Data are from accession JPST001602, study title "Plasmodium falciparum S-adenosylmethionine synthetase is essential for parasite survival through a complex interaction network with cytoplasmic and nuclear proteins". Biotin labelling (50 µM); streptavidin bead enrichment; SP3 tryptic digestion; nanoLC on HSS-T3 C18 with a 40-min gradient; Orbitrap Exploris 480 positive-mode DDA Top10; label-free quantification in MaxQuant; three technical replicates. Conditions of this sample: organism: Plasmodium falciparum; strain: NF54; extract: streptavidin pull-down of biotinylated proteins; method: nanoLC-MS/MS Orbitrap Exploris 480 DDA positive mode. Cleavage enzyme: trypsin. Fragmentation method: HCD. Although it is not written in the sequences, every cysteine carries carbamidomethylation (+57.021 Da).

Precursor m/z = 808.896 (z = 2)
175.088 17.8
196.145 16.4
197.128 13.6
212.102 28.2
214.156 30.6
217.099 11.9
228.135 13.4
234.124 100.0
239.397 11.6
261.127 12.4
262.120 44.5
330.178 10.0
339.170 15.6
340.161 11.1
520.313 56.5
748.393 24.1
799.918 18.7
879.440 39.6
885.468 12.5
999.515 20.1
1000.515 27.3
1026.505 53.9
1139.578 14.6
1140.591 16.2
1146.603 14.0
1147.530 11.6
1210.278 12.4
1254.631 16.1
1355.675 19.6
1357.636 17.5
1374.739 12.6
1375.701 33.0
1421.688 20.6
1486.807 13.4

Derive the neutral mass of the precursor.
Subtract 1.00728 from the m/z and multiply the result by 2: 1615.777 Da.

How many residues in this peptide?
Length: 13 residues.

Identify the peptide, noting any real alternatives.
NFTDIFMNNPYLK (high)

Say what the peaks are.
212.10 internal-NP
234.12 a2
262.12 b2
520.31 y4
748.39 y6
879.44 y7
1026.51 y8
1139.58 y9
1140.59 y9 iso1
1254.63 y10
1355.68 y11

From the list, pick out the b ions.
b2.